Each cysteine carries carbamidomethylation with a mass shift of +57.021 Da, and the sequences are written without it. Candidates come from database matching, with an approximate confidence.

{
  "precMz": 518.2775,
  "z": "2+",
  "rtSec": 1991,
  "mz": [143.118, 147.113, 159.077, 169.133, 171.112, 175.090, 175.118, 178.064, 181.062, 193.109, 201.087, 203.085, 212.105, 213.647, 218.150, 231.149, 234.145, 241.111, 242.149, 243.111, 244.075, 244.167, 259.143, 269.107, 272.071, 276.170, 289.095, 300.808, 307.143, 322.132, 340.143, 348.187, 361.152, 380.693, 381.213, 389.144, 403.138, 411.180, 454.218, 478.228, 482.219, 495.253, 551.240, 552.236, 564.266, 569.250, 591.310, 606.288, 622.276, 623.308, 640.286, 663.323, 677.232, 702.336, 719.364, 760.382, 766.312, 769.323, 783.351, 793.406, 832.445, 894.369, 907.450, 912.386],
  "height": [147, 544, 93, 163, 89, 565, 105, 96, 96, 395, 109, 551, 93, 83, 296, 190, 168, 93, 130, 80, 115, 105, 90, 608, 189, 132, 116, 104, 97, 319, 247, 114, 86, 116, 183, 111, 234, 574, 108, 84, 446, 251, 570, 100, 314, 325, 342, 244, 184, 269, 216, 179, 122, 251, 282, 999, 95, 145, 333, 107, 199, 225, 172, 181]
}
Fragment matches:
760.38: y7
147.11: y1
564.27: y5
663.32: y6
907.45: y8
234.15: y2
276.17: b2
380.69: y7++
348.19: y3
259.14: b2-NH3
Peptide call: KFPVSENSK
Estimated confidence: 0.99
Modifications: none | Chemical formula: C46H74N12O15 | Monoisotopic mass: 1034.5397 Da | Intensity explained: 20% | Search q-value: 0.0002 | Order taken from the database: S5-E6
Probable second peptide in the scan: HMAAASAECQNYAK (3+, m/z 517.89): y2 218.15, b2 269.11, b3 340.14, y3 381.21, b4 411.18, b5 482.22, y4 495.25, b6 569.25, b7 640.29, b8 769.32, y7 912.39

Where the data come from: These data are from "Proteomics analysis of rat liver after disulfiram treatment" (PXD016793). Sample species: Rattus norvegicus. The sample: strain: Sprague-Dawley; material: liver; treatment: disulfiram; dose: 100 mg/kg body weight; medium: standard diet; time: 12 weeks. Protein cleavage by trypsin. The fragmentation method was HCD, and the measurements were made on Q Exactive.